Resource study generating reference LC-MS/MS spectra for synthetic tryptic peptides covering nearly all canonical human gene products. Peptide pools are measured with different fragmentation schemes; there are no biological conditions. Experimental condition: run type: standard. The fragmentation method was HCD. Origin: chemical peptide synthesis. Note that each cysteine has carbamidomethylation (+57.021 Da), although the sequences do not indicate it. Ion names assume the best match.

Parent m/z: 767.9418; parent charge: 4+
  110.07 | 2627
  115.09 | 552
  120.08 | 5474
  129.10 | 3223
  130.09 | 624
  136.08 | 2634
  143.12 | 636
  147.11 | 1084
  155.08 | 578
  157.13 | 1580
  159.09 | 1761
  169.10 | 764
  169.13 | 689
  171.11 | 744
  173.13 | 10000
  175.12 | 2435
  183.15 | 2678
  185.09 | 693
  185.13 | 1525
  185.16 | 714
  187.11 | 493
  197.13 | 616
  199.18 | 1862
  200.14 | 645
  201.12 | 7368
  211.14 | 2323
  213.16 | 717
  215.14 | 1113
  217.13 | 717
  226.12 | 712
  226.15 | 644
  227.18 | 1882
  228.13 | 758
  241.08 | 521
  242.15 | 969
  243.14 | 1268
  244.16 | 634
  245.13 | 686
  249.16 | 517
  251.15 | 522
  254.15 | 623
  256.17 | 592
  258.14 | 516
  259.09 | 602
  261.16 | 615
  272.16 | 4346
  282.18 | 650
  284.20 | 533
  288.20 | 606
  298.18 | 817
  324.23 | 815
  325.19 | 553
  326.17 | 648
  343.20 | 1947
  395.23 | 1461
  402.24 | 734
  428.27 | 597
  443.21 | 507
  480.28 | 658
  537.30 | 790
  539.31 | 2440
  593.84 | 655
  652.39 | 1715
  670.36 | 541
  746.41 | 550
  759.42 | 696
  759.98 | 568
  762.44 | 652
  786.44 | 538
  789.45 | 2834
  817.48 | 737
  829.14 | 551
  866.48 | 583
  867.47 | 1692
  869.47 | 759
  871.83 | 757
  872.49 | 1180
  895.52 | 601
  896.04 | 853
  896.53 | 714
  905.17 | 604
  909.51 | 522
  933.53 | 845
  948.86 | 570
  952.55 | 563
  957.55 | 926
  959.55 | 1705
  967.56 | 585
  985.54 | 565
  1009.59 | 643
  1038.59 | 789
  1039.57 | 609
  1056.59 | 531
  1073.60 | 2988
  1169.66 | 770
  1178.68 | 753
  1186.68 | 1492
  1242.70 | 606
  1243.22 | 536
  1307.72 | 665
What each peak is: [(175.12, "y1 +R"), (288.20, "y2 +L"), (402.24, "y3 +N"), (539.31, "y4 +H"), (652.39, "y5 +L"), (789.45, "y6 +H"), (395.23, "y6(2+)"), (959.55, "y8 +GL"), (480.28, "y8(2+)"), (1073.60, "y9 +N"), (537.30, "y9(2+)"), (1186.68, "y10 +L"), (593.84, "y10(2+)"), (872.49, "y15(2+)"), (1242.70, "y22(2+)"), (871.83, "y23(3+) +E"), (909.51, "y24(3+) +I"), (201.12, "b2 +SL"), (272.16, "b3 +A"), (343.20, "b4 +A"), (1056.59, "y9-NH3"), (1169.66, "y10-NH3"), (985.54, "y17-NH3(2+)"), (254.15, "b3-H2O"), (325.19, "b4-H2O"), (1307.72, "b13-H2O"), (933.53, "b18-NH3(2+)"), (173.13, "a2"), (244.16, "a3"), (143.12, "internal GL-CO"), (157.13, "internal LA-CO"), (171.11, "internal GL"), (183.15, "internal PL-CO"), (185.09, "internal SP"), (185.13, "internal LA"), (199.18, "internal LL-CO"), (200.14, "internal LN-CO"), (211.14, "internal PL"), (215.14, "internal IE-CO"), (227.18, "internal LL"), (228.13, "internal LN"), (241.08, "internal EE-H2O"), (243.14, "internal IE"), (251.15, "internal LH"), (256.17, "internal LAA"), (259.09, "internal EE"), (261.16, "internal LF"), (298.18, "internal SPL"), (443.21, "internal AIEE"), (110.07, "immonium H"), (120.08, "immonium F")]
Shortlist: {"SLAAIEEAALLRSPLFSILNGLHLHNLR": "99%"}
Molecular formula: C139H230N40O38 | Bond coverage: 15 of 27 | Neutral mass: 3067.738 Da